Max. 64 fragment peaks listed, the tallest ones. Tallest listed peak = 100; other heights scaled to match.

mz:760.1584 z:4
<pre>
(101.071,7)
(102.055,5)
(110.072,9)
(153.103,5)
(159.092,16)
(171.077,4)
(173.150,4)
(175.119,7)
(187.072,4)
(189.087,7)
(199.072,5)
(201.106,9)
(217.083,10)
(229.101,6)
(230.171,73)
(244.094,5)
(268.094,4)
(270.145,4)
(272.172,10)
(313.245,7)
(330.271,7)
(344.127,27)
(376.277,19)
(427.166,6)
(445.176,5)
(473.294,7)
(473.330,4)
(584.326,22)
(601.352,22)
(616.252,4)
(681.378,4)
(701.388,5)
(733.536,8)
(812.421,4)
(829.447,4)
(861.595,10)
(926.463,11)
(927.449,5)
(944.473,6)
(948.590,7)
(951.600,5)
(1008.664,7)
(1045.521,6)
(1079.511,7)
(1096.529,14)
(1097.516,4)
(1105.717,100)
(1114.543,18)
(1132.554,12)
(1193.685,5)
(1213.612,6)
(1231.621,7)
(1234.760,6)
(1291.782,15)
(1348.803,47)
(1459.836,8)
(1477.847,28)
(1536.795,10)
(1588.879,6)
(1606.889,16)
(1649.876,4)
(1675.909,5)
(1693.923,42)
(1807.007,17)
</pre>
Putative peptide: QDK[TMT6plex]PMDTSVLSEEGGEPFQK[TMT6plex]K[TMT6plex] (confidence 99%)
Modifications: a TMT 6/10/11-plex tag on K3, a TMT 6/10/11-plex tag on K20 and a TMT 6/10/11-plex tag on K21
Monoisotopic mass: 3036.6046 Da
Bonds covered: 18 of 20
Source protein: TP53-binding protein 1 (TP53BP1, Q12888)
Location: 388-408
Species: Homo sapiens
Order taken from the database: Q1-D2, P4-M5
Marked peaks: y1 = 376.277; y2 = 733.536; y3 = 861.595; y4 = 1008.664; y5 = 1105.717; y6 = 1234.760; y7 = 1291.782; y8 = 1348.803; y9 = 1477.847; y10 = 1606.889; y11 = 1693.923; y12 = 1807.007; b2 = 244.094; b3 = 601.352; b5 = 829.447; b6 = 944.473; b7 = 1045.521; b8 = 1132.554; b9 = 1231.621; y9-H2O = 1459.836; y10-H2O = 1588.879; y11-H2O = 1675.909; b3-NH3 = 584.326; b4-NH3 = 681.378; b5-NH3 = 812.421; b6-H2O = 926.463; b6-NH3 = 927.449; b8-H2O = 1114.543; b9-H2O = 1213.612; a1 = 101.071; int(TS-H2O) = 171.077; int(EG) = 187.072; int(TS) = 189.087; int(DT-H2O) = 199.072; int(PM-CO) = 201.106; int(DT) = 217.083; int(PM) = 229.101; int(PMD) = 344.127; int(PMDT) = 445.176; int(DK[TMT6plex]) = 473.294; int(DK[TMT6plex]PM) = 701.388; imm. E = 102.055; whole tag = 230.171

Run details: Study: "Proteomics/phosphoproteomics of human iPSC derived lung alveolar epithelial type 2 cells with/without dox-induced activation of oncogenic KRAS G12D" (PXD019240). Organism of origin: Homo sapiens. Sample details: strain: iPSC line with NKX2-1 GFP and SFTPC tdTomato reporters; material: iPSC-derived alveolar epithelial type 2 cells; genotype: doxycycline-inducible KRAS G12D in AAVS1; extract: whole proteome; tmt mix: doxycycline vs vehicle. Digestion of the proteins employed trypsin. Acquired on Q Exactive HF-X. Where isotope peaks gave a fragment's charge, it was converted to its singly charged m/z.